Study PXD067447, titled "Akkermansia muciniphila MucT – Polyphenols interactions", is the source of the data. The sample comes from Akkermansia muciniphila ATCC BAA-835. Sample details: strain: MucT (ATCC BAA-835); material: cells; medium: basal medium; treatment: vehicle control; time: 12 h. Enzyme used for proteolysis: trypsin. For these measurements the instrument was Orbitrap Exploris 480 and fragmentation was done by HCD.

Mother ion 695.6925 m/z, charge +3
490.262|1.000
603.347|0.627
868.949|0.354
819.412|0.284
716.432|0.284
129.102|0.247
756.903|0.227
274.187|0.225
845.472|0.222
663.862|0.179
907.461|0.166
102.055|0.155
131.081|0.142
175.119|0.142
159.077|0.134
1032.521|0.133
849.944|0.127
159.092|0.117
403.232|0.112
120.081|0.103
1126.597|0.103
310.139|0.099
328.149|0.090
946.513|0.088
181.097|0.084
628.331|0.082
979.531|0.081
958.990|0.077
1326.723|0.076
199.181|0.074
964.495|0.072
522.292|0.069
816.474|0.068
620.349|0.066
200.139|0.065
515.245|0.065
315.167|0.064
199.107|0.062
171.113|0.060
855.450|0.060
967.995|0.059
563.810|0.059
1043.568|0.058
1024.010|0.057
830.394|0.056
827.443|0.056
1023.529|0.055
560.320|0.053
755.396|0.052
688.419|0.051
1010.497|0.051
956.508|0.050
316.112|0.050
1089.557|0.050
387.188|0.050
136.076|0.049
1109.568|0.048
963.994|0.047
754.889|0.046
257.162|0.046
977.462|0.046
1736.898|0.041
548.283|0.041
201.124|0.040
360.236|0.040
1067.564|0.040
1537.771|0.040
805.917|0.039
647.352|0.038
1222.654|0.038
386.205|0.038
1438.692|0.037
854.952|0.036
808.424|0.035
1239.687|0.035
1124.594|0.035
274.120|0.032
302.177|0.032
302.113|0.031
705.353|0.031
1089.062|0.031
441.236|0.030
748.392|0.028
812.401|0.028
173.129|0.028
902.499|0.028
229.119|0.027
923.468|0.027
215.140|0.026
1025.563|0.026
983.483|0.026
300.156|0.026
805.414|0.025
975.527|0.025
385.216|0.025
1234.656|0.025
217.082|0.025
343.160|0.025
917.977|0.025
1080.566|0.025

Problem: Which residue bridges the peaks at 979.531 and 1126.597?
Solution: The step is 147.066; phenylalanine (F) has residue mass 147.068 and matches it.

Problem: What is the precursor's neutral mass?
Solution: The value is 2084.056 Da, the product of (m/z − 1.00728) and 3.

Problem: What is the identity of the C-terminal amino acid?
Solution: That is arginine (R).

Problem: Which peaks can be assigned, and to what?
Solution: 175.119 = y1, 360.236 = y3, 560.320 = y5, 688.419 = y6, 816.474 = y7, 979.531 = y8, 490.262 = y8 2+, 1126.597 = y9, 563.810 = y9 2+, 1239.687 = y10, 620.349 = y10 2+, 1326.723 = y11, 663.862 = y11 2+, 756.903 = y12 2+, 849.944 = y13 2+, 907.461 = y14 2+, 963.994 = y15 2+, 159.077 = b2, 387.188 = b4, 1109.568 = y9-NH3, 1222.654 = y10-NH3, 748.392 = y12-NH3 2+, 131.081 = a2, 300.156 = internal ALD, 102.055 = imm E, 120.081 = imm F, 136.076 = imm Y, 159.092 = imm W, 964.495 = y15 2+ iso1

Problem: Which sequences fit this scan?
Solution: SALDWWSLFYQKAEGKR (confidence 0.99)
Another precursor seems to contribute: AKDAELSDFIYRVEVPTELISEVR (4+), giving 200.139 = b2, 274.187 = y2, 315.167 = b3, 386.205 = b4, 403.232 = y3, 515.245 = b5, 603.347 = y5, 628.331 = b6, 716.432 = y6, 830.394 = b8, 845.472 = y7, 977.462 = b9, 1043.568 = y9, 1736.898 = b15